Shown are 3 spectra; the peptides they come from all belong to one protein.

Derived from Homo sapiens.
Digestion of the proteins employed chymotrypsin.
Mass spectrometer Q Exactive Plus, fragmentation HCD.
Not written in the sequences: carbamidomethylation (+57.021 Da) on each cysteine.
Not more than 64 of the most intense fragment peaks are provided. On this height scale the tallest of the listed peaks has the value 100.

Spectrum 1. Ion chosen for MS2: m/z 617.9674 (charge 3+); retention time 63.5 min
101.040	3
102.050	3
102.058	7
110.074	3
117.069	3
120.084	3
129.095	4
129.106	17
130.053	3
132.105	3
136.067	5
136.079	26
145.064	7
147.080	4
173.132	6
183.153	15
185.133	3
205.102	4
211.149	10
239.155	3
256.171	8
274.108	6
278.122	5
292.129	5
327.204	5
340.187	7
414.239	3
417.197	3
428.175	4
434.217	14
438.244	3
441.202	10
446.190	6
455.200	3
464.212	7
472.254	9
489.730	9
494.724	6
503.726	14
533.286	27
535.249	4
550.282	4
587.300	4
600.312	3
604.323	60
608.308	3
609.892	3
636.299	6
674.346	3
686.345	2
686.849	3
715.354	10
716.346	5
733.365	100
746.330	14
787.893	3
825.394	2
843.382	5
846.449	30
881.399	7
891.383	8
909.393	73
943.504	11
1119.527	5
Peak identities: 733.365: y6 | 909.393: b9 | 604.323: y5 | 846.449: y7 | 533.286: y4 | 503.726: b10^2+ | 434.217: y3 | 746.330: b8 | 943.504: y8 | 715.354: y6-H2O | 472.254: y8^2+ | 891.383: b9-H2O | 881.399: a9 | 340.187: int. PLE | 464.212: int. KGDY | 494.724: b10-H2O^2+ | 446.190: b5 | 1119.527: b11 | 428.175: b5-H2O | 587.300: y5-NH3 | 455.200: b9^2+ | 787.893: b15^2+
Interpretation: SGETAKGDYPLEAVRMQ
Conf.: secure

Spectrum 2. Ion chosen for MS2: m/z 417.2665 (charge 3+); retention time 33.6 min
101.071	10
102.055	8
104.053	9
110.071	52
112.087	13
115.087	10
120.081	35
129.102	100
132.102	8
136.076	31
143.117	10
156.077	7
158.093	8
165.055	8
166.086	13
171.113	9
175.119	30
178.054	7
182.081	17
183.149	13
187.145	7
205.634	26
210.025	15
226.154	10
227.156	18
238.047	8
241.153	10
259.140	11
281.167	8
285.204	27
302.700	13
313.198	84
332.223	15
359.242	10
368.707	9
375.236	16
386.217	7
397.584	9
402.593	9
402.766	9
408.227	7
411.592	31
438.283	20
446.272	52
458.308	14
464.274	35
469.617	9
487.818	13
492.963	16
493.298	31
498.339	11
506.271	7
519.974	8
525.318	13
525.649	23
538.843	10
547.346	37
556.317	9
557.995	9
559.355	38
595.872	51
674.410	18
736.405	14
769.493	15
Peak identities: 446.272: y4 | 559.355: y5 | 547.346: y10^2+ | 464.274: b4-NH3 | 411.592: prec-NH3^3+ | 175.119: y1 | 205.634: b3^2+ | 438.283: b8^2+ | 674.410: b6-NH3 | 375.236: y3 | 769.493: y7 | 487.818: b9^2+ | 112.087: immonium R-NH3 | 259.140: y2-NH3 | 241.153: b4^2+ | 402.766: b7^2+ | 281.167: b5-NH3^2+ | 158.093: y1-NH3
Interpretation: RPRAPIIAVTR
Conf.: secure

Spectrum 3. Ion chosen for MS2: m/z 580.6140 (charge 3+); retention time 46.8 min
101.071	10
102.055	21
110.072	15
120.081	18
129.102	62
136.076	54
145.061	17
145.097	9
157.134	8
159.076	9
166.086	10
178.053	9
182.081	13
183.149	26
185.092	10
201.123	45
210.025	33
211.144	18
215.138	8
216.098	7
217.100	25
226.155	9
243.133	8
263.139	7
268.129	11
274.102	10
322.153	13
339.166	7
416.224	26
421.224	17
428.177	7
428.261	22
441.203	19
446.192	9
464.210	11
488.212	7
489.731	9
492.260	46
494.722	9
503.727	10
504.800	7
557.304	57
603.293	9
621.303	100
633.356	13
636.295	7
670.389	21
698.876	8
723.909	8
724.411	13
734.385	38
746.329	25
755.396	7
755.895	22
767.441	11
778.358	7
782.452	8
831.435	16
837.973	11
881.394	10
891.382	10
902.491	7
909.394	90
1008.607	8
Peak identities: 621.303: y5 | 909.394: b9 | 557.304: y5-CH4SO | 136.076: immonium Y | 492.260: y4 | 734.385: y6 | 183.149: int. PL-CO | 416.224: y7^2+ | 746.329: b8 | 428.261: y4-CH4SO | 670.389: y6-CH4SO | 102.055: immonium E | 211.144: int. PL | 421.224: y3 | 145.061: b2 | 831.435: y7 | 322.153: y2 | 767.441: y7-CH4SO | 503.727: b10^2+ | 274.102: b3 | 881.394: a9 | 891.382: b9-H2O | 446.192: b5 | 603.293: y5-H2O | 494.722: b10-H2O^2+ | 243.133: int. LE | 215.138: int. LE-CO | 428.177: b5-H2O
Interpretation: SGETAKGDYPLEAVRM(ox)
Conf.: secure

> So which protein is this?
Pyruvate kinase PKM (PKM, P14618).

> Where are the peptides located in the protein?
SGETAKGDYPLEAVRM (362-377), SGETAKGDYPLEAVRMQ (362-378), RPRAPIIAVTR (445-455).

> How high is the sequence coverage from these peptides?
28/531 residues (5%).